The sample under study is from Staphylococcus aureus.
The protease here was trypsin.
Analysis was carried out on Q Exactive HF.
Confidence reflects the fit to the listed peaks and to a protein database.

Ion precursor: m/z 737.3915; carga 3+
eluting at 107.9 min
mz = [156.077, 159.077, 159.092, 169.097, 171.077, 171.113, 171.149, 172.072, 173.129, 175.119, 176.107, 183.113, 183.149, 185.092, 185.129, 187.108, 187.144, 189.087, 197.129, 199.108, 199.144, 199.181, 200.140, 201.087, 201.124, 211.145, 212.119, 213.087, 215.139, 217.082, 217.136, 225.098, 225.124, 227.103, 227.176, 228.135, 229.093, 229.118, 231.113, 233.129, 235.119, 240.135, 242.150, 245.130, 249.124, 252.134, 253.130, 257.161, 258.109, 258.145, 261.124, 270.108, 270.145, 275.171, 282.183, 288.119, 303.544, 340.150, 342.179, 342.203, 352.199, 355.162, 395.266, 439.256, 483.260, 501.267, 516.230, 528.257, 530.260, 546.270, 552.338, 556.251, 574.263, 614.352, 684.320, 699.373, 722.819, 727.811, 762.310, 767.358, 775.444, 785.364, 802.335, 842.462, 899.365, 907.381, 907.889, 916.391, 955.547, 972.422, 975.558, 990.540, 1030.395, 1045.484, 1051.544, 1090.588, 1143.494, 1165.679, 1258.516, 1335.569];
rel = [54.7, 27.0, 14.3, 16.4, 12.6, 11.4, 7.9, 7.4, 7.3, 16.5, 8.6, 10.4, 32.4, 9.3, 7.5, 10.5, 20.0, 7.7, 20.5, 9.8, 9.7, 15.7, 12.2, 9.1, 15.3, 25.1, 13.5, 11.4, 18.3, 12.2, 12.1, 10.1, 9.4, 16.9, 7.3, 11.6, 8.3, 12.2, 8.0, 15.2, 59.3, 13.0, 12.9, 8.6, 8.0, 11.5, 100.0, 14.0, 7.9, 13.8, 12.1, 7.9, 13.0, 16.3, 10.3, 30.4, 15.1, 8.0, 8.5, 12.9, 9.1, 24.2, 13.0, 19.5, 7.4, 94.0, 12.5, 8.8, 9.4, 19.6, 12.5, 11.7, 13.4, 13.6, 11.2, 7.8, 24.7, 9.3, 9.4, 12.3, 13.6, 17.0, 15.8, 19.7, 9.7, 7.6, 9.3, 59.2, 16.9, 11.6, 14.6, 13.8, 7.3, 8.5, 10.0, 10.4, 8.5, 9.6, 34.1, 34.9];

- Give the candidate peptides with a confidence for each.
  SAELDPATPYPIIDLLPEQK [very strong]

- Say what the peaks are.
  159.08 = b2, 257.16 = y2-H2O, 258.15 = y2-NH3, 270.11 = b3-H2O, 275.17 = y2, 288.12 = b3, 483.26 = y4-H2O, 501.27 = y4, 516.23 = b5, 614.35 = y5, 684.32 = b7, 767.36 = b8-H2O, 785.36 = b8, 842.46 = y7, 955.55 = y8, 1045.48 = b10, 1165.68 = y10

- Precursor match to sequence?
  theoretical_mz=737.3912; error=+0.4 ppm.

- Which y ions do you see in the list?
  y2, y4, y5, y7, y8 and y10.

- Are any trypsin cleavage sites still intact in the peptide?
  None were missed.

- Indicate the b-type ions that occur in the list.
  b2, b3, b5, b7, b8 and b10.